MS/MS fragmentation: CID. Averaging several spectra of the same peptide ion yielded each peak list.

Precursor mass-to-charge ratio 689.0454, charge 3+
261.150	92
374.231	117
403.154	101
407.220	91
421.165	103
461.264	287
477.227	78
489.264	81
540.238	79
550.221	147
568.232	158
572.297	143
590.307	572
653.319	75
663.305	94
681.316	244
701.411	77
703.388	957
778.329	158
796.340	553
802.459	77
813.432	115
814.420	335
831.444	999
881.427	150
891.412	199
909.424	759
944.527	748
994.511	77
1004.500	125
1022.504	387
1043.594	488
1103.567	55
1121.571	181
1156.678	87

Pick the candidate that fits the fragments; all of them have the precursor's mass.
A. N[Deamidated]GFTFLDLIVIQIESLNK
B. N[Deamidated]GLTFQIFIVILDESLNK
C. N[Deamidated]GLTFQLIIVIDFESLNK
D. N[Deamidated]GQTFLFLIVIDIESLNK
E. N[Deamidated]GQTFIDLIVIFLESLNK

Answer: A
The b and y ion matches total 16 for A, 4 for B, 4 for C, 5 for D and 5 for E.

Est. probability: 99%
Peaks accounted for: y(2) 261.150 | y(3) 374.231 | y(4) 461.264 | y(5) 590.307 | y(6) 703.388 | y(7) 831.444 | y(8) 944.527 | y(9) 1043.594 | y(10) 1156.678 | b(4) 421.165 | b(5) 568.232 | b(6) 681.316 | b(7) 796.340 | b(8) 909.424 | b(9) 1022.504 | b(10) 1121.571 | y(5)-H2O 572.297 | y(7)-H2O 813.432 | y(7)-NH3 814.420 | y(7)-H2O^2 407.220 | b(4)-H2O 403.154 | b(5)-H2O 550.221 | b(6)-H2O 663.305 | b(7)-H2O 778.329 | b(8)-H2O 891.412 | b(9)-H2O 1004.500 | b(10)-H2O 1103.567 | a(5) 540.238 | a(6) 653.319 | a(8) 881.427 | a(9) 994.511 | internal-TFLD 477.227 | internal-FLDL 489.264